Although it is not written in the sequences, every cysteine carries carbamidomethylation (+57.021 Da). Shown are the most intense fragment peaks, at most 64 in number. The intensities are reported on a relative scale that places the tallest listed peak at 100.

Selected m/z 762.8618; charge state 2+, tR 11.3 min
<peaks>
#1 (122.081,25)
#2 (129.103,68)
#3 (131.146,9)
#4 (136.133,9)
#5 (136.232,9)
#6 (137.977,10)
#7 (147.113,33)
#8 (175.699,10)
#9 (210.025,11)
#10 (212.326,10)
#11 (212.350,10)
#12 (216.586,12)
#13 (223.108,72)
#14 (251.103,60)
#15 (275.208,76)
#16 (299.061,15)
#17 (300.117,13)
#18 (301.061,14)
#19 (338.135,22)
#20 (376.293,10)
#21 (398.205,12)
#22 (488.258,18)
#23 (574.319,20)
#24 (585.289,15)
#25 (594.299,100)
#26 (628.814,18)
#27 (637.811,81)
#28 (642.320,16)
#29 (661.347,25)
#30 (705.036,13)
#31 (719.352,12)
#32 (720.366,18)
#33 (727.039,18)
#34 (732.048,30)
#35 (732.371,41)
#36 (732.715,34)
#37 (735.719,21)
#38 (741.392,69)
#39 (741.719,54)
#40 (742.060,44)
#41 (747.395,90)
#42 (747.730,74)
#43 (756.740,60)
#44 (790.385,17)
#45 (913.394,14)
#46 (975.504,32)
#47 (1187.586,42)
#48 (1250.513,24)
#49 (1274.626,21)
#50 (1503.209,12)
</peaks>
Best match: SYSPDGKESPSDKK
How sure: very strong
Other candidates: none in contention
Calculated monoisotopic mass: 1523.7104 Da | Mass error: -0.9 ppm | Cleavages seen: 9 of 13 | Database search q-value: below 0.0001 | Protein: Matrin-3 (MATR3, P43243) | Position in protein: 596-609 | Species: Homo sapiens | Precursor neutral mass: 1523.709 Da
Ion assignments:
<peaks>
#1 (122.081,25) [?]
#2 (129.103,68) [y(1)-H2O]
#3 (131.146,9) [?]
#4 (136.133,9) [?]
#5 (136.232,9) [?]
#6 (137.977,10) [?]
#7 (147.113,33) [y(1)]
#8 (175.699,10) [?]
#9 (210.025,11) [?]
#10 (212.326,10) [?]
#11 (212.350,10) [?]
#12 (216.586,12) [?]
#13 (223.108,72) [a(2)]
#14 (251.103,60) [b(2)]
#15 (275.208,76) [y(2)]
#16 (299.061,15) [?]
#17 (300.117,13) [SPD internal]
#18 (301.061,14) [?]
#19 (338.135,22) [b(3)]
#20 (376.293,10) [?]
#21 (398.205,12) [PDGK internal]
#22 (488.258,18) [y(9)²⁺]
#23 (574.319,20) [y(5)]
#24 (585.289,15) [y(11)-H2O²⁺]
#25 (594.299,100) [y(11)²⁺]
#26 (628.814,18) [y(12)-H2O²⁺]
#27 (637.811,81) [y(12)²⁺]
#28 (642.320,16) [?]
#29 (661.347,25) [y(6)]
#30 (705.036,13) [?]
#31 (719.352,12) [y(13)²⁺]
#32 (720.366,18) [?]
#33 (727.039,18) [?]
#34 (732.048,30) [?]
#35 (732.371,41) [?]
#36 (732.715,34) [?]
#37 (735.719,21) [?]
#38 (741.392,69) [?]
#39 (741.719,54) [?]
#40 (742.060,44) [?]
#41 (747.395,90) [?]
#42 (747.730,74) [?]
#43 (756.740,60) [?]
#44 (790.385,17) [y(7)]
#45 (913.394,14) [?]
#46 (975.504,32) [y(9)]
#47 (1187.586,42) [y(11)]
#48 (1250.513,24) [b(12)]
#49 (1274.626,21) [y(12)]
#50 (1503.209,12) [?]
</peaks>

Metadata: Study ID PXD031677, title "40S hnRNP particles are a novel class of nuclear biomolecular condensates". In terms of species, the sample is from Homo sapiens. Protease for the digest: trypsin.